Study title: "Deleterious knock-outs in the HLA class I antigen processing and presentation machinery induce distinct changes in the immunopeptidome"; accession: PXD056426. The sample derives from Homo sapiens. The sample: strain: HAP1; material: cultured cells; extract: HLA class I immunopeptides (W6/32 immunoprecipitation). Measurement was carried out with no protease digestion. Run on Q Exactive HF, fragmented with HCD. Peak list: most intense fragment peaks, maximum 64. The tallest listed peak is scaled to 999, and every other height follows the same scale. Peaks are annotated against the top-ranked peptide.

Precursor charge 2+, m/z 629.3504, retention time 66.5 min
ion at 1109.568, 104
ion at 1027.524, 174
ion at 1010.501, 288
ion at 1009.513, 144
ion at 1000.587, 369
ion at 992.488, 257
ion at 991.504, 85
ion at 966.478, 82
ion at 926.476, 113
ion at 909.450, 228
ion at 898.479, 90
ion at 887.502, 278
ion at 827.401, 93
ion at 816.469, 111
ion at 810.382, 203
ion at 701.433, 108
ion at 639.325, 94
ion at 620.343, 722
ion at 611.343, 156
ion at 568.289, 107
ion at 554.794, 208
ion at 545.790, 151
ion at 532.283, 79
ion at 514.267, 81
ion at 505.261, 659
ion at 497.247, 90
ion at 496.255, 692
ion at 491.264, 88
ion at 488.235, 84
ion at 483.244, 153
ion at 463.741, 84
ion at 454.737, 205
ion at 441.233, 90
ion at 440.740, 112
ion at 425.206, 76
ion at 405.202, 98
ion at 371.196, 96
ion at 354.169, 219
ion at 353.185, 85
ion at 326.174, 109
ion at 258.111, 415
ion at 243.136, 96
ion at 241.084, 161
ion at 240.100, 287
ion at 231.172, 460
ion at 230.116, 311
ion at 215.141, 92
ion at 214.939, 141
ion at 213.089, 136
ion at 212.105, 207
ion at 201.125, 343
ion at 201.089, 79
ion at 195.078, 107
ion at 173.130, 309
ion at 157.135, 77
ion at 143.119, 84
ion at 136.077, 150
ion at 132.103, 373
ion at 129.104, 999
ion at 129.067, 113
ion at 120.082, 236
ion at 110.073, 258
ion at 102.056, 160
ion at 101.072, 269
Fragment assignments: y1 +L (132.103), y2 +V (231.172), y6 (701.433), y7 +D (816.469), y8 +A (887.502), y9 +L (1000.587), b2 +QE (258.111), b3 +L (371.196), b7 (827.401), b8 +V (926.476), b8^2 (463.741), b9 +T (1027.524), b9^2 (514.267), b2-H2O (240.100), b2-NH3 (241.084), b3-H2O (353.185), b3-NH3 (354.169), b4-NH3 (425.206), b7-NH3 (810.382), b7-H2O^2 (405.202), b8-NH3 (909.450), b8-H2O^2 (454.737), b9-H2O (1009.513), b9-NH3 (1010.501), b9-H2O^2 (505.261), b10-NH3 (1109.568), b10-H2O^2 (554.794), a1 (101.072), a2 (230.116), a8 (898.479), parent-H2O^2 (620.343), internal VT-CO (173.130), internal VT (201.125), internal EL-CO (215.141), internal EL (243.136), Imm-E (102.056)
Shortlist:
1. QELADRNVTVL, 0.99
Elemental formula: C53H92N16O19
Calculated mass: 1256.6725 Da
Error: +10.9 ppm
Share of listed intensity explained: 62%
Bonds covered: 8 of 10
Taxon: Homo sapiens
Neutral mass: 1256.686 Da
Residues the ladder does not order: Q1-E2, R6-N7